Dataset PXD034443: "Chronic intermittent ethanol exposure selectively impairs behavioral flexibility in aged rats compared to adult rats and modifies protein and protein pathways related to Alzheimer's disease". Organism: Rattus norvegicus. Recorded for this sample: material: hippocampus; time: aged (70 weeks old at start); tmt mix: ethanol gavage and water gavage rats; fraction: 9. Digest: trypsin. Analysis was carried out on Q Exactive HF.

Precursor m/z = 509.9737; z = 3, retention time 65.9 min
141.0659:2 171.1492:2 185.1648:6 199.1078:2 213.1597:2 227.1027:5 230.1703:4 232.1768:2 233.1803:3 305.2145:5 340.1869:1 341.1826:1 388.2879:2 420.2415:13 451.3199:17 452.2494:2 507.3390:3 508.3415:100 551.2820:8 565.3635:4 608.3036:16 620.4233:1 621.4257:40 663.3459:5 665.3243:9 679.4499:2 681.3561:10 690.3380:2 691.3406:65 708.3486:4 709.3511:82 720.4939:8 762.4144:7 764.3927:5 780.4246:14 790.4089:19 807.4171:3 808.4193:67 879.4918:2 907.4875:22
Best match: (tmtpro)-DMGTVVLGK(tmtpro) (0.99)
Error: +0.3 ppm
What each peak is: 451.3199 is y(1) | 508.3415 is y(2) | 621.4257 is y(3) | 720.4939 is y(4) | 420.2415 is b(1) | 551.2820 is b(2) | 608.3036 is b(3) | 709.3511 is b(4) | 808.4193 is b(5) | 907.4875 is b(6) | 691.3406 is b(4)-18 | 790.4089 is b(5)-18 | 681.3561 is a(4) | 780.4246 is a(5) | 879.4918 is a(6) | 185.1648 is int. VL-28 | 213.1597 is int. VL | 305.2145 is whole tag